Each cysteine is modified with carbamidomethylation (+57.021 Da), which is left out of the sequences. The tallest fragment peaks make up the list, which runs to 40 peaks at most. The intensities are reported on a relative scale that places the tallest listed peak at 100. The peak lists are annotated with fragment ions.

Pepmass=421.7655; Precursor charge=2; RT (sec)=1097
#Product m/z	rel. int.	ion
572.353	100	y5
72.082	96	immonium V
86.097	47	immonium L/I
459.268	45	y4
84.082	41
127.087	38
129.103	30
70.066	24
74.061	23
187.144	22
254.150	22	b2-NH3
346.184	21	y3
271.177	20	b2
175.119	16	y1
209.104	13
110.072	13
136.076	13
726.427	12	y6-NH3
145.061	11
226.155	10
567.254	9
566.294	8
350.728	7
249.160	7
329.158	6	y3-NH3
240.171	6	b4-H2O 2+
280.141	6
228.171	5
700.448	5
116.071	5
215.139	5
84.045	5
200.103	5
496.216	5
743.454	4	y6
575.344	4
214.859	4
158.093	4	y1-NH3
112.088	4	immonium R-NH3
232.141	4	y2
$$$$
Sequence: VK(+43.01)LLNGR
Confidence in the match: tentative
Other candidates: (+43.01)-VKLLNGR (doubtful)
Too few site-determining ions to place the modification firmly.
Protein's organism: Candidatus Nitrospira; Measured neutral mass: 841.516 Da

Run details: The sample was prepared from Candidatus Nitrospira inopinata. The protease used was trypsin. The measurements used Q Exactive HF as the mass spectrometer and HCD for fragmentation.